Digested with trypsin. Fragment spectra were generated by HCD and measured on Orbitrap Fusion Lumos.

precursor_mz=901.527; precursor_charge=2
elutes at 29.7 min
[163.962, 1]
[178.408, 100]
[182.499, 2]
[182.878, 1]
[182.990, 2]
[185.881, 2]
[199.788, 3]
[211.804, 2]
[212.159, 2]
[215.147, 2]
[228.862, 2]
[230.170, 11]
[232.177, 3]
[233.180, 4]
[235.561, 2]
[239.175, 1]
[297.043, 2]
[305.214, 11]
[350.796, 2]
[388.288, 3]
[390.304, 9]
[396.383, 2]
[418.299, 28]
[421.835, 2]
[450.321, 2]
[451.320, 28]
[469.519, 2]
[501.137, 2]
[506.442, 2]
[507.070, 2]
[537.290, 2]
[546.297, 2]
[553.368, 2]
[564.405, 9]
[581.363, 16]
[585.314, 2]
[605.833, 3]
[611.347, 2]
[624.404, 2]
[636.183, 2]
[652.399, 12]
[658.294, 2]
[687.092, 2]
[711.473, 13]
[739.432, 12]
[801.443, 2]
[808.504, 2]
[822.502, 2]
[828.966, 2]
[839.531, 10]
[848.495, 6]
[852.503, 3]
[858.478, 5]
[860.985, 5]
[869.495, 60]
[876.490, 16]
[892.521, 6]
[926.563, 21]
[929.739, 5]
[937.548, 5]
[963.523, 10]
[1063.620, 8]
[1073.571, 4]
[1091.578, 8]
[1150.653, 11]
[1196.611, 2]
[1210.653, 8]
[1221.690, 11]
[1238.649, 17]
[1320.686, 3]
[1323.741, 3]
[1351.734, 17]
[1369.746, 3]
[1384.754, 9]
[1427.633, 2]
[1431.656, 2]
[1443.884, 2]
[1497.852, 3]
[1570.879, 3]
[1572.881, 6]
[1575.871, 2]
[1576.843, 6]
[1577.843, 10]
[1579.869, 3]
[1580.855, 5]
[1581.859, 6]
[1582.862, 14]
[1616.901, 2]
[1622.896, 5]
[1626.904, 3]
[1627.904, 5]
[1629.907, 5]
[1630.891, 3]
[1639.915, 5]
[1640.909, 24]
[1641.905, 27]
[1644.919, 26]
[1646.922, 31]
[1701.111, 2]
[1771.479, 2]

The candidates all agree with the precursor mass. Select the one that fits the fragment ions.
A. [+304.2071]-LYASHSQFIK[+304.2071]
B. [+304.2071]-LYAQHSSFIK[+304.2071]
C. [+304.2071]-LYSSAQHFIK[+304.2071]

(A)

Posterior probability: 99%
Fragment ions:
mz,ion
305.214,cleaved tag
390.304,a1
418.299,b1
451.320,y1
537.290,b7-H2O++
546.297,b7++
553.368,a2
564.405,y2
581.363,b2
611.347,y8++
624.404,a3
652.399,b3
711.473,y3
739.432,b4
822.502,y4-NH3
839.531,y4
848.495,a5
858.478,b5-H2O
876.490,b5
892.521,p-H2O++
926.563,y5
963.523,b6
1063.620,y6
1073.571,b7-H2O
1091.578,b7
1150.653,y7
1210.653,a8
1221.690,y8
1238.649,b8
1323.741,a9
1351.734,b9
1384.754,y9